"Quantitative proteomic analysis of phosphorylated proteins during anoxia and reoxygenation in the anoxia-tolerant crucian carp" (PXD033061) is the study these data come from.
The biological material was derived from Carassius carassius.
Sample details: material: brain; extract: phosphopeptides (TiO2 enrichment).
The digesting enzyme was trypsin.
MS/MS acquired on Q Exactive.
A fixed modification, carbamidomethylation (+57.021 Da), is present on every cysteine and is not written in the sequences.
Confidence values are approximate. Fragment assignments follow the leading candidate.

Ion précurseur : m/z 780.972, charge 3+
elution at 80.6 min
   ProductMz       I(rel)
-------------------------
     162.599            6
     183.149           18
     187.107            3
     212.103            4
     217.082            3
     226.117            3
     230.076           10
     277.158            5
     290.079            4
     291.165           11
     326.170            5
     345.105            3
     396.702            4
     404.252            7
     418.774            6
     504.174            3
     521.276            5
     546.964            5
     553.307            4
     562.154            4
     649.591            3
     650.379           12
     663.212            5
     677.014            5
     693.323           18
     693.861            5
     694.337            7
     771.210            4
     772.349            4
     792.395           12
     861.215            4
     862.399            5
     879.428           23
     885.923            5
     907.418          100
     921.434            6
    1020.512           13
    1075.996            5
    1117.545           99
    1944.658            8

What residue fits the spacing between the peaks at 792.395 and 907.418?
That is a gap of 115.023, so it matches aspartate (D) (residue mass 115.027).

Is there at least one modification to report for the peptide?
No, none to report.

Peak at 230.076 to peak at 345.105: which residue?
Taking the difference yields 115.029, in agreement with aspartate (D), residue mass 115.027.

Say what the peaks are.
y3+ +GSK: 291.165
y4+ +I: 404.252
y6+ +CE: 693.323
y7+ +V: 792.395
y7++: 396.702
y8+ +D: 907.418
y9+ +I: 1020.512
y10+ +P: 1117.545
b2+ +DN: 230.076
b3+ +D: 345.105
b6+ +TGC: 663.212
DT internal: 217.082
CE internal: 290.079
DPI internal: 326.170
DVCE internal: 504.174

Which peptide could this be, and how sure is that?
DNDTGCCGDNDPIDVCEIGSK
Confidence: 99%

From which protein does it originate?
inorganic diphosphatase (LOC113112545, A0A6P6QNV5, Carassius auratus), residues 109 to 129.

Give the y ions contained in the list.
y3, y4, y6, y7, y8, y9 and y10.

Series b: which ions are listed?
b2, b3 and b6.

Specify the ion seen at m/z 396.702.
Identity of m/z 396.702: y7++ - the last 7 residues (VCEIGSK), charge 2+.